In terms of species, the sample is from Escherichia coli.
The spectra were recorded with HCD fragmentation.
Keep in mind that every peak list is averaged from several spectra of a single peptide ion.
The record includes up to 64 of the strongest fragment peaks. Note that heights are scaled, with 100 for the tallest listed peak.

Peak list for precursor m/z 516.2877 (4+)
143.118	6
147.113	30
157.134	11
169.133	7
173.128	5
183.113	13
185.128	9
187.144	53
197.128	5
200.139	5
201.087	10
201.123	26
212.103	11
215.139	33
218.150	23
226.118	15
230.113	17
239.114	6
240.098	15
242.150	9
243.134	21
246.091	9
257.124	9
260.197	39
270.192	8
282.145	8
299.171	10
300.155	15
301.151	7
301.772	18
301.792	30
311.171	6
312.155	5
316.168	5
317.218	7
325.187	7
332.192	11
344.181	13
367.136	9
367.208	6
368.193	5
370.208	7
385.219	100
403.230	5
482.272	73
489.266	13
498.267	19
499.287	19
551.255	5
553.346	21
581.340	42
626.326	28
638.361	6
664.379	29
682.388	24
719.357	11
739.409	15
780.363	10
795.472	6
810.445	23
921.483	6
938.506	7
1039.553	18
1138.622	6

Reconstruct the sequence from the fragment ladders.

Precursor neutral mass is 2061.122 Da (m/z 516.2877, charge state 4+).

y ladder (C-terminus first), start = water + proton (19.018):
y1 147.113: +128.095 = K
y2 260.197: +113.084 = L/I
y4 489.266: +229.069 = a gap that fits D + N (order open)
y5 626.326: +137.060 = H
y6 739.409: +113.083 = L/I
y7 810.445: +71.036 = A
y8 938.506: +128.061 = Q
y9 1039.553: +101.047 = T
y10 1138.622: +99.069 = V
Taking the last y ion from MH+ leaves 923.51 = a gap that this step does not resolve

b series (read from the N-terminus; start 1.007, a proton):
b2 270.192: +269.185 = a gap that fits L/I + R (order open)
b3 385.219: +115.027 = D
b4 482.272: +97.053 = P
b5 581.340: +99.068 = V
b6 682.388: +101.048 = T
b7 795.472: +113.084 = L/I

Given the precursor mass, the b ion at 795.472 and the y ion at 1138.622 break bonds that are 129.04 apart: E

These singly charged ions give only part of the sequence: <gap 269.185>DPVTLEVTQALH<gap 229.069>LK. L stands for leucine or isoleucine, which have the same mass.

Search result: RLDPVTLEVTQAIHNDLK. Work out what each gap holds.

RL accounts for the 269.185 gap (calc. 269.185).
ND accounts for the 229.069 gap (calc. 229.070).
Calculated mass 2061.122 Da; observed 2061.122 Da.

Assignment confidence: confident, 99%
Annotation:
- 385.219: b(3)+
- 482.272: b(4)+
- 187.144: internal-TL-CO
- 581.340: b(5)+
- 260.197: y(2)+
- 215.139: internal-TL
- 147.113: y(1)+
- 664.379: b(6)-H2O+
- 626.326: y(5)+
- 201.123: internal-VT
- 682.388: b(6)+
- 810.445: y(7)+
- 243.134: internal-LE
- 553.346: a(5)+
- 1039.553: y(9)+
- 230.113: internal-TQ
- 739.409: y(6)+
- 183.113: internal-VT-H2O
- 489.266: y(4)+
- 344.181: internal-TLE
- 157.134: internal-AI-CO
- 212.103: internal-TQ-H2O
- 367.136: internal-HND
- 185.128: internal-AI
- 270.192: b(2)+
- 169.133: internal-PV-CO
- 301.151: internal-TQA
- 938.506: y(8)+
- 370.208: y(6)++
- 367.208: b(3)-H2O+
- 921.483: y(8)-NH3+
- 1138.622: y(10)+
- 795.472: b(7)+
- 173.128: internal-VT-CO
- 312.155: internal-DPV
- 197.128: internal-PV
- 368.193: b(3)-NH3+